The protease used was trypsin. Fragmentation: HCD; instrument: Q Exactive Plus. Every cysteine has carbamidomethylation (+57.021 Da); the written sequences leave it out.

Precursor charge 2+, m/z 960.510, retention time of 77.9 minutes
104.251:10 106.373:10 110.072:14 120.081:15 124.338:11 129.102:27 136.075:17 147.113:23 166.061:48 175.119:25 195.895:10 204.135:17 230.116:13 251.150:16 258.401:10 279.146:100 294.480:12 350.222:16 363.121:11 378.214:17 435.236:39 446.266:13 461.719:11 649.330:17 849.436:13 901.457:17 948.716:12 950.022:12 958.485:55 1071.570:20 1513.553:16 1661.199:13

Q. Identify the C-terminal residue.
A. Lysine [K].

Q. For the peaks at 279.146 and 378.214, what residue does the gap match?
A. Measured gap 99.068 versus residue mass 99.068: a match to valine (V).

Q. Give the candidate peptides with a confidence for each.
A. (+27.99)-HLVGVDSLIGPETQIGEK (confidence 0.90)

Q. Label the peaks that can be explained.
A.
110.072	Imm-H
129.102	y1-H2O
147.113	y1
166.061	b1
251.150	a2
279.146	b2
350.222	a3
378.214	b3
435.236	b4
446.266	y4
649.330	b6
901.457	y8
958.485	y9
1071.570	y10

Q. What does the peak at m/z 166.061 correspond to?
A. What appears at m/z 166.061 is b1, namely the first residue (H), charge 1+.

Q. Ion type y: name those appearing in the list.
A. y1, y4, y8, y9 and y10.

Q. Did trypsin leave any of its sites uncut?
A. There are none.